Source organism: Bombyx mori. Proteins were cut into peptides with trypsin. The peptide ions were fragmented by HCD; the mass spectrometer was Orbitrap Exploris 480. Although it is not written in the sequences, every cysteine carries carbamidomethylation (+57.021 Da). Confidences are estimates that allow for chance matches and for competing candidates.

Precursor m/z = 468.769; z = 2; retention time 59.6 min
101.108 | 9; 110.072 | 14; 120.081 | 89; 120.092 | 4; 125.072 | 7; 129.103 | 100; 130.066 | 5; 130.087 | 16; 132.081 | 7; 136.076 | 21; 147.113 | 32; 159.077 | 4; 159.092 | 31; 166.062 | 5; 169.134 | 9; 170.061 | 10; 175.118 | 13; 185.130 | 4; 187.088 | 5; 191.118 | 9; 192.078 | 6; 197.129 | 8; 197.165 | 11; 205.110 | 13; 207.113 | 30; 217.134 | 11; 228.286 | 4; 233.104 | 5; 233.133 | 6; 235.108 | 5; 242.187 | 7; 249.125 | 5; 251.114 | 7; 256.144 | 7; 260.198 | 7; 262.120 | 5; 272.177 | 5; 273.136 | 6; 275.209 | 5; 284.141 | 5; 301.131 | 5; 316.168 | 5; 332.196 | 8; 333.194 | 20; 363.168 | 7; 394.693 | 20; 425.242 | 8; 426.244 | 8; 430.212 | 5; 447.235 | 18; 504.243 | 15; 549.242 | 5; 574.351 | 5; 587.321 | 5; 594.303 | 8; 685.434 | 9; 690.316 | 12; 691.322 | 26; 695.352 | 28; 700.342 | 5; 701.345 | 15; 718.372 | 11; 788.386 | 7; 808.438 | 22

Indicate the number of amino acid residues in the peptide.
The peptide has 7 residues.

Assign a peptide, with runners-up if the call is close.
1. KLTFNWK | 0.99

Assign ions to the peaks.
101.108 [a1]; 120.081 [imm F]; 129.103 [y1-H2O]; 130.087 [y1-NH3]; 147.113 [y1]; 159.092 [imm W]; 242.187 [b2]; 316.168 [y2-NH3]; 333.194 [y2]; 363.168 [internal-TFN]; 430.212 [y3-NH3]; 447.235 [y3]; 587.321 [b5-NH3]; 594.303 [y4]; 695.352 [y5]; 808.438 [y6]

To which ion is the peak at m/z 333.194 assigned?
What appears at m/z 333.194 is y2, namely the last 2 residues (WK), charge 1+.